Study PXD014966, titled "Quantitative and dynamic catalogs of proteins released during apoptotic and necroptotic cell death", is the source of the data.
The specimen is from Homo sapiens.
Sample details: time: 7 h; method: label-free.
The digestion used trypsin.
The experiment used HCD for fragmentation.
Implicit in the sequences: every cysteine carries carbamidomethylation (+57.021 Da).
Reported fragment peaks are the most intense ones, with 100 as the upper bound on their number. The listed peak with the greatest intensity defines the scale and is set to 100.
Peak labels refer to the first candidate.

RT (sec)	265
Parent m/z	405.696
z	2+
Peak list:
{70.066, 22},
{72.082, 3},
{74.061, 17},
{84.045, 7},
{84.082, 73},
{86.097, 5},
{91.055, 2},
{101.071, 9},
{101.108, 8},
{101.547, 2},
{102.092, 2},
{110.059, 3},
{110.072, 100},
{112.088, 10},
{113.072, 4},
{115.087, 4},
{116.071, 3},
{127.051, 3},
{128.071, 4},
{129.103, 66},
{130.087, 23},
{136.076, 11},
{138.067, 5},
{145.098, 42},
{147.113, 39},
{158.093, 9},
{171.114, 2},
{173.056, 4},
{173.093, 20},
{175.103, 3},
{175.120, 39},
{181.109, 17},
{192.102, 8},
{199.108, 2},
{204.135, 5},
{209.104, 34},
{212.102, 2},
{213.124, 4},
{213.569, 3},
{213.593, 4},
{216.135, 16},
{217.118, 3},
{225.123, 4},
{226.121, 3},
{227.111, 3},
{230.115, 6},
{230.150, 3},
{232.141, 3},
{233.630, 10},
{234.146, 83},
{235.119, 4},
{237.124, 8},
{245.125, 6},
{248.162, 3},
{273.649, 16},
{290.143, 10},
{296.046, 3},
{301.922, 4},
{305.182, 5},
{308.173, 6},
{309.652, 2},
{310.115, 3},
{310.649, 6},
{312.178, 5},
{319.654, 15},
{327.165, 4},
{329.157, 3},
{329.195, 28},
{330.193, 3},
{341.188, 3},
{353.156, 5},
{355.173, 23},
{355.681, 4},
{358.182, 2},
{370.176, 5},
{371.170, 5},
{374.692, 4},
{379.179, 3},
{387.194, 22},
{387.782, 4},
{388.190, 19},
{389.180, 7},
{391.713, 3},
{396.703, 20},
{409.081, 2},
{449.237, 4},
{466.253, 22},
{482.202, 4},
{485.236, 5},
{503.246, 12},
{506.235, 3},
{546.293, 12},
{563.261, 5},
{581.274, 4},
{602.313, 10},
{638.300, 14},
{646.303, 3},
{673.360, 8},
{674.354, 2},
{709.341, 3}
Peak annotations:
175.120 y(1)
232.141 y(2)
329.195 y(3)
466.253 y(4)
233.630 y(4) 2+
638.300 y(6)
319.654 y(6) 2+
709.341 y(7)
355.173 y(7) 2+
173.093 b(2)
230.115 b(3)
482.202 b(5)
158.093 y(1)-NH3
310.649 y(6)-H2O 2+
212.102 b(3)-H2O
74.061 a(1)
145.098 a(2)
310.115 int(GDH)
70.066 Imm-P
110.072 Imm-H
112.088 Imm-R-NH3
Best match: TAGDHPGR [0.99]
Elemental formula: C32H51N13O12; Calculated monoisotopic mass: 809.3780 Da; Backbone bonds with an ion: 7 of 7; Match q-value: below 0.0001; Species: Homo sapiens; Neutral mass: 809.377 Da; Order taken from the database: none